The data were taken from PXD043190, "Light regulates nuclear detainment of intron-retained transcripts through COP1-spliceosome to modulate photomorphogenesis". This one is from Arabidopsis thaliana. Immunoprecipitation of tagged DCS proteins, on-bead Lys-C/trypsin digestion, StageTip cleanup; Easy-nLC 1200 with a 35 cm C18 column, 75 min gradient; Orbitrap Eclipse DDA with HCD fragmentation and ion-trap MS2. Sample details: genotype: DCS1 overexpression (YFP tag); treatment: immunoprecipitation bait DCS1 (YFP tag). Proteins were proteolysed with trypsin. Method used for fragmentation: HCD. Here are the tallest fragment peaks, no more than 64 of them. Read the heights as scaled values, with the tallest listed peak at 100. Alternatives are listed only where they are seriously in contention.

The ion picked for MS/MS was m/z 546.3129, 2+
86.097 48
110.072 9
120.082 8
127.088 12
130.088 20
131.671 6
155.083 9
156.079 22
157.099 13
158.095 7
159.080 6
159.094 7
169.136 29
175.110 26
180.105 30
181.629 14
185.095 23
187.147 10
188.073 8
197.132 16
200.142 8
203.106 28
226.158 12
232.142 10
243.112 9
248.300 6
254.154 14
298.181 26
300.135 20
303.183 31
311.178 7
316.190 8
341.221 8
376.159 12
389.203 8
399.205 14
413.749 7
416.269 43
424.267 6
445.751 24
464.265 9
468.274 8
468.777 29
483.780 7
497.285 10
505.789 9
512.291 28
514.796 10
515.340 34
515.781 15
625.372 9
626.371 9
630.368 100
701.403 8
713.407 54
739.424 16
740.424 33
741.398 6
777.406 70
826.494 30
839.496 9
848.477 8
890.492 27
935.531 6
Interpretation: VGPVNIIVGSH
Confidence: almost certain
PTMs: none
Error: -2.1 ppm
Explained intensity: 20%
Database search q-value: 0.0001
Assignments:
ion	m/z
imm L/I	86.097
imm H	110.072
y1+	156.079
b2+	157.099
a3+	226.158
y2+	243.112
b3+	254.154
y3+	300.135
y4+	399.205
y9++	468.274
y5+	512.291
y6+	625.372
y7+	739.424
y9+	935.531